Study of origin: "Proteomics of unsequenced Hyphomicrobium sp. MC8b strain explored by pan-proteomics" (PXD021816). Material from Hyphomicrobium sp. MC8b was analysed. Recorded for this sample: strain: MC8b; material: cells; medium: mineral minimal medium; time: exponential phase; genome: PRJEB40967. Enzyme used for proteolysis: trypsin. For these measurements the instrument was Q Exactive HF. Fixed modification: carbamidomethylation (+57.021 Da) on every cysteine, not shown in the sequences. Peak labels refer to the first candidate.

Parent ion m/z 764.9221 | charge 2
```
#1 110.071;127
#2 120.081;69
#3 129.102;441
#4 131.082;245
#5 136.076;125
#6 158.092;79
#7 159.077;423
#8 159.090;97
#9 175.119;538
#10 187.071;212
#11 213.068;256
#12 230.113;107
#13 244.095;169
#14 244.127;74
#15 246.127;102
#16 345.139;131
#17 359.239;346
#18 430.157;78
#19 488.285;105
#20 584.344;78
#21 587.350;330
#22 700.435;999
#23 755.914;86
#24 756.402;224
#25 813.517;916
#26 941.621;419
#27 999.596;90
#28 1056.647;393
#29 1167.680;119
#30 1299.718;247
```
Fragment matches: 175.12 -> y1 +R, 359.24 -> y3 +AL, 488.29 -> y4 +E, 587.35 -> y5 +V, 700.44 -> y6 +I, 813.52 -> y7 +I, 941.62 -> y8 +K, 1056.65 -> y9 +D, 1299.72 -> y11 +DQ, 159.08 -> b2 +SA, 230.11 -> b3 +A, 345.14 -> b4 +D, 158.09 -> y1-NH3, 1167.68 -> y10-NH3, 584.34 -> y10-NH3(2+), 131.08 -> a2, 755.91 -> prec-H2O(2+), 756.40 -> prec-NH3(2+), 187.07 -> internal AD, 244.13 -> internal DK, 430.16 -> internal ADQD
Leading candidate: SAADQDKIIVEALR, 0.99
Modified residues: none; Explained intensity: 81%; Cleavages seen: 11 of 13; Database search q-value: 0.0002; Neutral mass: 1527.830 Da